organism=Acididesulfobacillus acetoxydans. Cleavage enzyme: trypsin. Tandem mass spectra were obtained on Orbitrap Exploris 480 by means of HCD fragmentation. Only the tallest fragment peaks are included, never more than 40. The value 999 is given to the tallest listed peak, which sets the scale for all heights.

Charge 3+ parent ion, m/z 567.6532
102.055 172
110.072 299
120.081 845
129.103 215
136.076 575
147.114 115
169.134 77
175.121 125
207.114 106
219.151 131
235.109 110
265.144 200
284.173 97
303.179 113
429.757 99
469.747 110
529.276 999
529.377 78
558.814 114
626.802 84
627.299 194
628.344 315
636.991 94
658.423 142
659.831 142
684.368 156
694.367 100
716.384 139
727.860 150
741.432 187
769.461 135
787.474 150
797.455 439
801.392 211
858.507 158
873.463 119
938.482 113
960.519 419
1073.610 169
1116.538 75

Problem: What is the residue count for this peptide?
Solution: Its length is 14 residues.

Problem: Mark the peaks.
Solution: 175.121 y1, 303.179 y2, 529.276 y4, 265.144 y4²⁺, 628.344 y5, 741.432 y6, 684.368 b6, 797.455 b7, 960.519 b8, 1073.610 b9, 102.055 a1, 769.461 a7, 136.076 immonium Y

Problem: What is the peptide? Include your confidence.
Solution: ERLTPSLYLVPEQR, 99%

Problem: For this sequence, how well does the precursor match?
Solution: We calculate m/z 567.6492, so the error is +7.1 ppm.